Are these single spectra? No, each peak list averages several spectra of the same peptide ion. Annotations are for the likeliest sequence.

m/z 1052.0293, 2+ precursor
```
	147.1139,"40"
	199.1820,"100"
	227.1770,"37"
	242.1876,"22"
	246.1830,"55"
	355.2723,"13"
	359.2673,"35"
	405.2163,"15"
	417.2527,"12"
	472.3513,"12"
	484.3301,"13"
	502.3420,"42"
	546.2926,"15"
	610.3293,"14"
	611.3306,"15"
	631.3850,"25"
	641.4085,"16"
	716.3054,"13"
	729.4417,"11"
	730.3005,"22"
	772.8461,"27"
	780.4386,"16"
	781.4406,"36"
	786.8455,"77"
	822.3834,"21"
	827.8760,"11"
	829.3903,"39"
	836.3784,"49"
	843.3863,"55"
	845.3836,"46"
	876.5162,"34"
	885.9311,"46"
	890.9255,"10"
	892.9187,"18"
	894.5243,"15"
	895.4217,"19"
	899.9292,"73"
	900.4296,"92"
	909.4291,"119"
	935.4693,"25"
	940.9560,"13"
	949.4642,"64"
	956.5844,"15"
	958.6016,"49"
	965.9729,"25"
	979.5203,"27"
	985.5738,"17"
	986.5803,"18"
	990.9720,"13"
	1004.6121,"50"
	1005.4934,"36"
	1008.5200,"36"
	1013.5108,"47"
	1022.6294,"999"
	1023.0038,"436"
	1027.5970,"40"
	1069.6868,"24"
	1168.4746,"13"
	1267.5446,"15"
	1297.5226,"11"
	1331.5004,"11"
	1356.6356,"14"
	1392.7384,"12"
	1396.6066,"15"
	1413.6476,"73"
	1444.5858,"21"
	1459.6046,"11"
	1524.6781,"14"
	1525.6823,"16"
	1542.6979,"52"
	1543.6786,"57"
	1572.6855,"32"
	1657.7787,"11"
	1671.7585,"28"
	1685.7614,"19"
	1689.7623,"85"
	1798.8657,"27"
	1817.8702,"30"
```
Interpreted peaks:
- 147.1139: y1 +K
- 246.1830: y2 +V
- 359.2673: y3 +L
- 472.3513: y4 +L
- 227.1770: b2 +II
- 355.2723: b3 +K
- 502.3420: b4 +F
- 631.3850: b5 +E
- 484.3301: b4-H2O
- 199.1820: a2
Peptide call: IIKFEGC(cam)YHGHADCLLVK (probable)
PTMs: carbamidomethylation on C7 | Molecular formula: C95H147N25O25S2 | Monoisotopic mass: 2102.0441 Da | Bonds covered: 8 of 17 | From protein: Glutamate-1-semialdehyde 2,1-aminomutase (hemL, P23893) | Residues: 135-152 | Taxon: Escherichia coli

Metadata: Source organism: Escherichia coli. Tandem mass spectra were obtained by HCD.